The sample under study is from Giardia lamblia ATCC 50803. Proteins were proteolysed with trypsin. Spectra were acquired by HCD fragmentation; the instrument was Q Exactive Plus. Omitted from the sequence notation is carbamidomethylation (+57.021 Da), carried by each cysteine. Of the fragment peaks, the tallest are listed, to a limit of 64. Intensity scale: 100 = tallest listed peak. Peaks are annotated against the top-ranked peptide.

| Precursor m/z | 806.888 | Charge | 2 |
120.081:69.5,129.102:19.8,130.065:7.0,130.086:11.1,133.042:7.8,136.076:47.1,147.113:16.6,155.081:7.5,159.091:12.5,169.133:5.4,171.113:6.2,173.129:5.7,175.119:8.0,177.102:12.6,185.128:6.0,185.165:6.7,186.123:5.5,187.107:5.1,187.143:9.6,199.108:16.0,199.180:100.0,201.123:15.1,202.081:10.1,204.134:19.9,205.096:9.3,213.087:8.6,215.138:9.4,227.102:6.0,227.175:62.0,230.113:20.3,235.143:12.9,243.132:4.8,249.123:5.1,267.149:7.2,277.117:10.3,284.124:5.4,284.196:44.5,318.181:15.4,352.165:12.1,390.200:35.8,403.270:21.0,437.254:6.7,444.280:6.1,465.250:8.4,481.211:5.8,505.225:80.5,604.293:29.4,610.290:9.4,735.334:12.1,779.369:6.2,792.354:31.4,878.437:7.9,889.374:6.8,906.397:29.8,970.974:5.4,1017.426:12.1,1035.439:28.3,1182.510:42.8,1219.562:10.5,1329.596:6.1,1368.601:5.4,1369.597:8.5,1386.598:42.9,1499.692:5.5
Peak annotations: 147.113 -> y1 | 204.134 -> y2 | 390.200 -> y4 | 505.225 -> y5 | 604.293 -> y6 | 735.334 -> y7 | 792.354 -> y8 | 906.397 -> y9 | 1035.439 -> y10 | 1182.510 -> y11 | 1386.598 -> y13 | 1499.692 -> y14 | 227.175 -> b2 | 284.196 -> b3 | 878.437 -> b8 | 129.102 -> y1-H2O | 130.086 -> y1-NH3 | 186.123 -> y2-H2O | 187.107 -> y2-NH3 | 889.374 -> y9-NH3 | 1017.426 -> y10-H2O | 199.180 -> a2 | 171.113 -> internal-LG | 177.102 -> internal-GF-CO | 205.096 -> internal-GF | 249.123 -> internal-FE-CO | 277.117 -> internal-FE | 318.181 -> internal-LGF | 352.165 -> internal-GFF | 465.250 -> internal-LGFF | 481.211 -> internal-GFFE | 120.081 -> imm. F
Call: ILGFFENGMVN[Deamidated]GEGK [99%]
PTMs: deamidation on N11
Calculated monoisotopic mass: 1611.7603 Da
Intensity explained: 71%
Cleavages seen: 13 of 14
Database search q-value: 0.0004
Precursor neutral mass: 1611.761 Da
Order taken from the database: G12-E13